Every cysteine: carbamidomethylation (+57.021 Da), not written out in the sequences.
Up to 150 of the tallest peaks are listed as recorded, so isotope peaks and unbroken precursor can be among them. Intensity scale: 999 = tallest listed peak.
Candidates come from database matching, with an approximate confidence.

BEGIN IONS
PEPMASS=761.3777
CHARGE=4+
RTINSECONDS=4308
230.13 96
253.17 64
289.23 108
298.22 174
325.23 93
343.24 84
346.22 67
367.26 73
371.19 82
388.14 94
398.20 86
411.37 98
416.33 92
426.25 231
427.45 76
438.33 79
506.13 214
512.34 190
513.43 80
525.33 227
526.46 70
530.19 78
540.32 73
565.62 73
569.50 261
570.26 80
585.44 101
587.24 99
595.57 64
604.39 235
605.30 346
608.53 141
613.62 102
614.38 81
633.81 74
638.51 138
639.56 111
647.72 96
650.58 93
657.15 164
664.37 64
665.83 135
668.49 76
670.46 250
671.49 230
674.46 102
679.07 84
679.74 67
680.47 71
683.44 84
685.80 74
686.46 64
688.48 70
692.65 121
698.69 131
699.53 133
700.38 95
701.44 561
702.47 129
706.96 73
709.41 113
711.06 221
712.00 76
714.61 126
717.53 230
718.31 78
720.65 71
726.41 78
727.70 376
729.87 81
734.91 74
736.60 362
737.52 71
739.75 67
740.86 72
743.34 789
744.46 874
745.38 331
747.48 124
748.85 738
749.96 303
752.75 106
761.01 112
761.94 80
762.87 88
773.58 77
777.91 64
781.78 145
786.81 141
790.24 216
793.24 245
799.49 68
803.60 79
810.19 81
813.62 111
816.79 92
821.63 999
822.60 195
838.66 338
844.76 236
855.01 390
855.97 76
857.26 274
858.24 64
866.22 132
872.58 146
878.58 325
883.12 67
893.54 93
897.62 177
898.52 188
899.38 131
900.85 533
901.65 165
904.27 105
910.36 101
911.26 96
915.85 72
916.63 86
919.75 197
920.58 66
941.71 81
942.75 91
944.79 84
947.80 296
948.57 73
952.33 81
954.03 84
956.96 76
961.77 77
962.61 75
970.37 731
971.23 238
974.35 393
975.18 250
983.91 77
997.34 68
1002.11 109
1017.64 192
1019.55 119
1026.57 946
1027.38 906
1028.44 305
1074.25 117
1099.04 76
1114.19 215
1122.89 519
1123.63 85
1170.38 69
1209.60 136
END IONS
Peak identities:
* 530.19 = y4
* 736.60 = y12^2
* 821.63 = y14^2
* 974.35 = y17^2
* 1122.89 = y20^2
* 748.85 = y20^3
* 298.22 = b3
* 411.37 = b4
* 512.34 = b5
* 686.46 = b7
* 799.49 = b8
* 701.44 = b14^2
* 729.87 = b15^2
* 1017.64 = b20^2
* 668.49 = b7-H2O
* 878.58 = y7 or b9-H2O
* 900.85 = y16^2 or b18-H2O^2
* 1074.25 = y19^2 or b21-H2O^2
* 513.43 = b5 13C
Matches:
#1 AIILTSSIPTVFSAGLDMSEMHNPEPER, firm
Modifications: none
Theoretical neutral mass: 3041.4838 Da
Matched intensity: 22%
Source protein: Enoyl-CoA delta isomerase 1, mitochondrial (Tb04.3M17.150, Q584L4)
Order not shown by the fragments: A1-I3, P9-V11, F12-A14, D17-E20, M21-P24, E25-R28

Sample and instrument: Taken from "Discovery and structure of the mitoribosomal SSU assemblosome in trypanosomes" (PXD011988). Sampled organism(s): Trypanosoma brucei brucei TREU927. Recorded for this sample: strain: TREU927; material: affinity-purified mitoribosomal small subunit assembly intermediate. Proteins were digested with trypsin. Data were collected on LTQ Orbitrap Elite. Fragment tolerance: 0.5 m/z.